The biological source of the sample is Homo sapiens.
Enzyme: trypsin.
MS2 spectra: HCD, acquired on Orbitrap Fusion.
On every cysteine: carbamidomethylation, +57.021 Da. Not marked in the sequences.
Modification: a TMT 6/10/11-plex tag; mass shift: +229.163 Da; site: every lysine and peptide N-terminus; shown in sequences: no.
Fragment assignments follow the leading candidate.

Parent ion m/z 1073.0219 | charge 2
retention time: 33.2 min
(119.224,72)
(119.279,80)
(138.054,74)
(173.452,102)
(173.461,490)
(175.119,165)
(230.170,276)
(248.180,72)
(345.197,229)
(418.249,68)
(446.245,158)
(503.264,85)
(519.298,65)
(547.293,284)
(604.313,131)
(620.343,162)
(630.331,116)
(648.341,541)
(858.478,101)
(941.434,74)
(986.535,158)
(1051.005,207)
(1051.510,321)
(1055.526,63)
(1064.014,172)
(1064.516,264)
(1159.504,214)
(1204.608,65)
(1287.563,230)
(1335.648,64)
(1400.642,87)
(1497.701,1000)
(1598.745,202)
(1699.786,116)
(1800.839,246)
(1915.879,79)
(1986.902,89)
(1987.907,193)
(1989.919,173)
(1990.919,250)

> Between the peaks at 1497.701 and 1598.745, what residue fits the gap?
A difference of 101.044 is observed; it matches threonine (T), residue mass 101.048.

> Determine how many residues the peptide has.
It has 16 residues.

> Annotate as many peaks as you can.
y1 = 175.119 | cleaved tag = 230.170 | b1 = 345.197 | a2 = 418.249 | b2 = 446.245 | a3 = 519.298 | b3 = 547.293 | a4 = 620.343 | b4-H2O = 630.331 | b4 = 648.341 | b6 = 858.478 | y7 = 941.434 | b7 = 986.535 | prec-H2O^2 = 1064.014 | prec-NH3^2 = 1064.516 | y9 = 1159.504 | b9 = 1204.608 | y10 = 1287.563 | b10 = 1335.648 | y11 = 1400.642 | y12 = 1497.701 | y13 = 1598.745 | y14 = 1699.786 | y15 = 1800.839

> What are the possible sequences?
DTTTPIQSMMCQYLAR
Conf.: very high, 99%